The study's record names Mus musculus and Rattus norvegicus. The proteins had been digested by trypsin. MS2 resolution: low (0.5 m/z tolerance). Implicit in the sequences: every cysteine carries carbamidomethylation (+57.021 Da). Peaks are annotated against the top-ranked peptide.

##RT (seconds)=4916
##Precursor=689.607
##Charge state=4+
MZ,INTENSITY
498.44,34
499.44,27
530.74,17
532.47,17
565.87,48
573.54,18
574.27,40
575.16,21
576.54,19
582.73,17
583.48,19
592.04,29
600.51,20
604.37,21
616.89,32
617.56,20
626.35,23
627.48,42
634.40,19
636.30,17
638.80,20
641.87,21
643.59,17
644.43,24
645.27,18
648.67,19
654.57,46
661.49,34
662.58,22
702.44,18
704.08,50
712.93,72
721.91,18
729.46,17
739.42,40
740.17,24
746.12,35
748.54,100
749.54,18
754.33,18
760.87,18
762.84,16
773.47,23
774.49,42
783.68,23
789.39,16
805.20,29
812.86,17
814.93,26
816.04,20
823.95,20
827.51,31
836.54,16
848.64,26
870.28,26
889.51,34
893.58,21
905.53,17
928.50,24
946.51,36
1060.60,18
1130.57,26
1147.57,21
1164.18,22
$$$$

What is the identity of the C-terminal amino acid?
K = lysine.

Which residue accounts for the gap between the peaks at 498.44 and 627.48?
The gap comes to 129.04. The residue that fits is glutamate (E), residue mass 129.04.

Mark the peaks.
498.44: y4, 627.48: y5, 774.49: y6, 889.51: y7, 946.51: y8, 1060.60: y9, 1147.57: y10, 592.04: b10++, 648.67: b11++, 712.93: b12++, 748.54: b13++, 805.20: b14++, 848.64: b15++, 905.53: b16++, 928.50: y8-H2O, 1130.57: y10-NH3, 704.08: b12-H2O++

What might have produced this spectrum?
{"QEIIKVTEQLIEAISNGDFESYTK": 0.99}